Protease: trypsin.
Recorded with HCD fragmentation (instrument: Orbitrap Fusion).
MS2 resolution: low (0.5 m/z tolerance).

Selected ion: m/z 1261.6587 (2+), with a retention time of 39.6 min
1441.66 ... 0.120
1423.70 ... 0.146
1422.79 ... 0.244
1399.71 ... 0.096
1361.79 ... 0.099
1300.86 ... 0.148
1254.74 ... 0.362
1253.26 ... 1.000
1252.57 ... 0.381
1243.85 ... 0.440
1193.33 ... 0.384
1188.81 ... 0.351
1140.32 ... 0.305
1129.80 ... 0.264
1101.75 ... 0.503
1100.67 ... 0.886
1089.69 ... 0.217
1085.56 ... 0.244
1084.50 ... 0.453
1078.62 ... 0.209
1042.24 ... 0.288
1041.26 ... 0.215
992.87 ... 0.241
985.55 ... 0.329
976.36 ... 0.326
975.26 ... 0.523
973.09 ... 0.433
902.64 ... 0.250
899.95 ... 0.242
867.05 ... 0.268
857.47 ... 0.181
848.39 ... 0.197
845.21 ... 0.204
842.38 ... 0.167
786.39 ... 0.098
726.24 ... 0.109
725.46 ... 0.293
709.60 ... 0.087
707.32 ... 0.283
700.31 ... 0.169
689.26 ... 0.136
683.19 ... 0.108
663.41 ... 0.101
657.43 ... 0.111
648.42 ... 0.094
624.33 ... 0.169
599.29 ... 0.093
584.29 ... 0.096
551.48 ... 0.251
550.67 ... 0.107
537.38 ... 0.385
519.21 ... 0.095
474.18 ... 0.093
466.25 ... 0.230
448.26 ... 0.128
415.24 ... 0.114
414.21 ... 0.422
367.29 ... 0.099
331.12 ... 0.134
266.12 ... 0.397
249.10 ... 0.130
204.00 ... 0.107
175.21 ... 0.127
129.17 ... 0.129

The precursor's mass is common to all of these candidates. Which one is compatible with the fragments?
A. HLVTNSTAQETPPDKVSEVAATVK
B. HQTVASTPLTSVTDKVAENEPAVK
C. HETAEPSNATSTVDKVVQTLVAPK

Select B (HQTVASTPLTSVTDKVAENEPAVK). Matched ions (b and y): 6 for A, 18 for B and 7 for C.

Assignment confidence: very high
Fragment matches: {"129.17": "y1-H2O", "249.10": "b2-NH3", "266.12": "b2", "367.29": "b3", "414.21": "y4", "415.24": "y4 13C", "448.26": "b4-H2O", "466.25": "b4", "519.21": "b5-H2O", "537.38": "b5", "624.33": "b6", "657.43": "y6", "700.31": "y13²⁺", "707.32": "b7-H2O", "725.46": "b7", "786.39": "y7", "857.47": "y8", "1078.62": "y21²⁺", "1084.50": "y10", "1085.56": "y10 13C", "1188.81": "b23²⁺", "1193.33": "y23²⁺", "1252.57": "parent-H2O²⁺", "1300.86": "y12", "1399.71": "y13"}